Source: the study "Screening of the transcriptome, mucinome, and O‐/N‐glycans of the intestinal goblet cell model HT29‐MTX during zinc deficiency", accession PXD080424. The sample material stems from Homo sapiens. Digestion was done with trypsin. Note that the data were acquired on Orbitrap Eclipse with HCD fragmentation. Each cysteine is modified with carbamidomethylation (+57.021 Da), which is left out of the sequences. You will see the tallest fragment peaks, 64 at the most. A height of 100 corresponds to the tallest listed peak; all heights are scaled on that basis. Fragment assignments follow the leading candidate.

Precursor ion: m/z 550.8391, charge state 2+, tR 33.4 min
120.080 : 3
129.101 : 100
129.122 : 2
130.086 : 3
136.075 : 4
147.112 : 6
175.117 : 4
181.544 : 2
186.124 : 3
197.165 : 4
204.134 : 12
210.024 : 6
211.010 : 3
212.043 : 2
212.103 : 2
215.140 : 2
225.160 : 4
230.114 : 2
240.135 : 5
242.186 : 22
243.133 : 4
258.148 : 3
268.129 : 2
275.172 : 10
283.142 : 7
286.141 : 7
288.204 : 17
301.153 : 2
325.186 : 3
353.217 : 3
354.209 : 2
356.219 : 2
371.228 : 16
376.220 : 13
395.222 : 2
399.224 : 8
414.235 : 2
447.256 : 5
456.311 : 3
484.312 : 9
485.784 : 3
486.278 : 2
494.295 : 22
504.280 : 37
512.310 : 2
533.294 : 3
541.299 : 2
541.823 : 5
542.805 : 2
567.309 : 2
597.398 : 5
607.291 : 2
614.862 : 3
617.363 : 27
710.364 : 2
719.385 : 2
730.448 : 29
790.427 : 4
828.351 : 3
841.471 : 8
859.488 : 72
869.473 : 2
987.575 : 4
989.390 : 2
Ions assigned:
y1-H2O	129.101
y9	859.488
y6	504.280
y8	730.448
y7	617.363
y10++	494.295
b2	242.186
b3	371.228
y4	376.220
y2	204.134
y3	275.172
b4	484.312
y9-H2O	841.471
y1	147.112
b5	597.398
y5	447.256
internal EL	243.133
y10	987.575
b2-NH3	225.160
y1-NH3	130.086
y2-H2O	186.124
b3-H2O	353.217
y10-NH3++	485.784
y3-NH3	258.148
internal GAT	230.114
internal GAT-H2O	212.103
internal EL-CO	215.140
internal ELI	356.219
internal GATA	301.153
Possible peptides: {"LKELIGATAGK": "confident, 99%"}
Mods: none
Intensity explained: 78%
Organism: Homo sapiens
Precursor neutral mass: 1099.664 Da